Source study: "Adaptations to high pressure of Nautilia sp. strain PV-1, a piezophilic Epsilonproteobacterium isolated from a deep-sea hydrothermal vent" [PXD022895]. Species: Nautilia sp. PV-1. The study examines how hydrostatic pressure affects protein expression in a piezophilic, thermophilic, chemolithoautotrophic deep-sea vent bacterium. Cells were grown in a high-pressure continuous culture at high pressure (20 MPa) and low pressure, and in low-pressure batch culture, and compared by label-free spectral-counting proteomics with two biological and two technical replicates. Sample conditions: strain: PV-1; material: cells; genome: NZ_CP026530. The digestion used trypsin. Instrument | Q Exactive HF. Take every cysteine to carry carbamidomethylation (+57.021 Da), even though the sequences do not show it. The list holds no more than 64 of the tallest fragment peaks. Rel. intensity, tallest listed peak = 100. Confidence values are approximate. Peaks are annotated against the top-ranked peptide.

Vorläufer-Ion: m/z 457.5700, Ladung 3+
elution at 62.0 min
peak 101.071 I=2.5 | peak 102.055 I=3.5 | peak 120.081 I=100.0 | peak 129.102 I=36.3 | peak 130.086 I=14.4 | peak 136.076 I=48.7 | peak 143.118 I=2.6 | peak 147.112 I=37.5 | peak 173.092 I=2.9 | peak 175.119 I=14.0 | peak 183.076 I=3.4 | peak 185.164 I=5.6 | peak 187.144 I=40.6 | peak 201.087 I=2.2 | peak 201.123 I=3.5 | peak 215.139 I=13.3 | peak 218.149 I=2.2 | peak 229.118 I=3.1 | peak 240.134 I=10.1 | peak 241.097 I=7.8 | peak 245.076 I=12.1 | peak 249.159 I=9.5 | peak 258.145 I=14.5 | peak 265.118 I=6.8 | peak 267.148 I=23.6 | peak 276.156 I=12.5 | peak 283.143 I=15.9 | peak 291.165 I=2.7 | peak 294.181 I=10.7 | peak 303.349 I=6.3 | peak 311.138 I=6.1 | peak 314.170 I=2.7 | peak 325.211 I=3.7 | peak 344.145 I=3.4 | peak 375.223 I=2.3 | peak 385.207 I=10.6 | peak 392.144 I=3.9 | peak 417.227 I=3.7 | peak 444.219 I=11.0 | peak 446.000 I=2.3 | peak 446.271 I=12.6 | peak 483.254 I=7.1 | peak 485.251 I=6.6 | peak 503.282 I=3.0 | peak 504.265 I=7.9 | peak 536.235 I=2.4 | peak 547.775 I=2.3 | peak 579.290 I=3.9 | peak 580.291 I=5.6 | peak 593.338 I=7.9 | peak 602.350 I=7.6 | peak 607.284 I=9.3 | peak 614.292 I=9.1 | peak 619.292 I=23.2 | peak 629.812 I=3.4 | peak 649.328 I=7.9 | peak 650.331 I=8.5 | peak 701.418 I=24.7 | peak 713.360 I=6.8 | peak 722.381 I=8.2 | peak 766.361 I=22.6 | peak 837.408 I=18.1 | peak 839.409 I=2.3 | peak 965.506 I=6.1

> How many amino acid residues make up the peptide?
11 residues.

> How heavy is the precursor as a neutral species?
1369.688 Da, calculated as (m/z − 1.00728) × 3.

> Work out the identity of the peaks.
y1 = 175.119, y4 = 446.271, y5 = 593.338, y6 = 722.381, y7 = 837.408, y8 = 965.506, y8++ = 483.254, y9++ = 547.775, a2 = 249.159, int DEF = 392.144, int YEKD = 536.235, imm. E = 102.055, imm. F = 120.081, imm. Y = 136.076

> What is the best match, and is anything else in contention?
IYEKDEFGTIR
Chance of being right: 0.99

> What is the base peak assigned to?
The signal at m/z 120.081 corresponds to imm. F, namely the immonium ion of phenylalanine.

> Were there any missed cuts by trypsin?
The sequence shows 1: after K4.